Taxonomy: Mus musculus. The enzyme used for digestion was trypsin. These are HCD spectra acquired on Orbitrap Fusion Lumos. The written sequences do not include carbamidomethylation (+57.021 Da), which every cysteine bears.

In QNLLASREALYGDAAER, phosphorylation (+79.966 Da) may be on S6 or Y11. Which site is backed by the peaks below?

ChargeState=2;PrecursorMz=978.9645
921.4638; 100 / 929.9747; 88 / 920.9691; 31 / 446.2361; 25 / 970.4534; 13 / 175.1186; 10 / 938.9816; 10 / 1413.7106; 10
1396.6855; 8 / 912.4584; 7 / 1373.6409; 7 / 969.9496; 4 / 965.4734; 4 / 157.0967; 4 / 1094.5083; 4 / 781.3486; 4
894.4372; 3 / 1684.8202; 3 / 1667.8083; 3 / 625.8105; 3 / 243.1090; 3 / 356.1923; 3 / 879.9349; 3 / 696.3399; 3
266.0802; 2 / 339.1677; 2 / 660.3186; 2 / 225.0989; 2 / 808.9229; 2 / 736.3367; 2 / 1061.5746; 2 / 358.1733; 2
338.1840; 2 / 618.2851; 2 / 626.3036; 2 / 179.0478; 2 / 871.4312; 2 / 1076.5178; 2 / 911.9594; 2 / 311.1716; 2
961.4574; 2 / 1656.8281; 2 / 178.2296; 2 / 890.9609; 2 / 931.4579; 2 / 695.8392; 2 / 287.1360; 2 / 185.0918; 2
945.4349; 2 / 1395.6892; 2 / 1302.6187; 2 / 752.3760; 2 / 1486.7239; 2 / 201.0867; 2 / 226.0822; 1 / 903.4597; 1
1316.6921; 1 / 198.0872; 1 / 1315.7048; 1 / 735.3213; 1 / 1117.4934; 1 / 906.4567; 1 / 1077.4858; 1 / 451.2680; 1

So it is S6: QNLLAS[Phospho]REALYGDAAER. The signal assigned to y7 at 781.3486, y9 at 965.4734 and y10 at 1094.5083 is compatible with S6 and not with Y11.

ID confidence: very high, 99%
Fragment matches: 929.9747 [p-H3PO4++], 446.2361 [y4], 970.4534 [p-NH3++], 175.1186 [y1], 1413.7106 [b13-H3PO4], 1396.6855 [b12], 969.9496 [p-H2O++], 965.4734 [y9], 1094.5083 [y10], 781.3486 [y7], 894.4372 [y8], 1684.8202 [b16-H3PO4], 625.8105 [y11++], 243.1090 [b2], 356.1923 [b3], 696.3399 [y13-H3PO4++ iso1], 339.1677 [b3-NH3], 660.3186 [y12-H3PO4++], 225.0989 [b2-H2O], 808.9229 [y15-H3PO4++], 358.1733 [y3-NH3], 338.1840 [b3-H2O], 618.2851 [y6], 1076.5178 [y10-H2O], 695.8392 [y13-H3PO4++], 287.1360 [y2-NH3], 752.3760 [y14-H3PO4++], 201.0867 [EA internal], 226.0822 [b2-NH3], 1077.4858 [y10-NH3], 451.2680 [b4-H2O]